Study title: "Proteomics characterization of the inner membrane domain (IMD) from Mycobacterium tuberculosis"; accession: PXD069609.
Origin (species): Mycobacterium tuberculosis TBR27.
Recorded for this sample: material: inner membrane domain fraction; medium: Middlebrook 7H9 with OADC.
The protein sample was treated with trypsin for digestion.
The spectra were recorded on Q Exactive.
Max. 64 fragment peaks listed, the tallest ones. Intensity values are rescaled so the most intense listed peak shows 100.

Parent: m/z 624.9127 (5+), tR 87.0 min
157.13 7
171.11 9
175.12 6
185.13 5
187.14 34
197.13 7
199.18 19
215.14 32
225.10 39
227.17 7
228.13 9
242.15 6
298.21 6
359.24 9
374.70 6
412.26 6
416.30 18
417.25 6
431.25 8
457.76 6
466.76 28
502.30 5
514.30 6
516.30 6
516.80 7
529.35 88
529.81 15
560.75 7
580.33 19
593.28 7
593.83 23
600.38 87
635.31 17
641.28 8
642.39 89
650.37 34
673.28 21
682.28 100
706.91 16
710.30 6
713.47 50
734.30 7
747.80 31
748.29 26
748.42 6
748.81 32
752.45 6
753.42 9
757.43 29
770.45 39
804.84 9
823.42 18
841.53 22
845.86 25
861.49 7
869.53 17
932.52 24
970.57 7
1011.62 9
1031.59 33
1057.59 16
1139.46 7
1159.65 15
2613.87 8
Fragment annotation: 416.30 is y3 +LRK | 642.39 is y5 +PE | 770.45 is y6 +Q | 869.53 is y7 +V | 970.57 is y8 +T | 1057.59 is y9 +S | 593.83 is y10 2+ +E | 650.37 is y11 2+ +L | 706.91 is y12 2+ +L | 757.43 is y13 2+ +T | 225.10 is b2 +HS | 682.28 is b12 2+ | 747.80 is b13 2+ +M | 752.45 is y6-H2O | 753.42 is y6-NH3 | 748.42 is y13-H2O 2+ | 673.28 is b12-H2O 2+ | 845.86 is b15-H2O 2+ | 187.14 is IT-CO internal | 197.13 is IT-H2O internal | 199.18 is LL-CO internal | 215.14 is IT internal | 227.17 is LL internal | 228.13 is VQ internal
Sequence: HSPDELHGM[+15.9949]VEDMITLLESTVQPELRK
Conf.: 95%
Modifications: oxidation on M9
Formula: C133H218N36O46S2
Mass error: +0.1 ppm
Matched intensity: 49%
Bond coverage: 13 of 26
Precursor neutral mass: 3119.527 Da